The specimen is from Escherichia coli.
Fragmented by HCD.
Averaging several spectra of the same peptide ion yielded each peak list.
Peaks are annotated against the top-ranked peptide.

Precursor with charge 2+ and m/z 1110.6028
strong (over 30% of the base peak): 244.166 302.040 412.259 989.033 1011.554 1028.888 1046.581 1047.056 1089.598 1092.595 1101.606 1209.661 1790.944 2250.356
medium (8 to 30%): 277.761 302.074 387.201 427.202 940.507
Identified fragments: 244.17 [y2]; 412.26 [y4]; 940.51 [y10]; 1011.55 [y11]; 387.20 [b3]; 1209.66 [b12]; 989.03 [b21^2+]; 1790.94 [b19-18]; 1101.61 [prec-18^2+]
ID: RTEPAAPVASTKAPAATSTPAPK [0.60]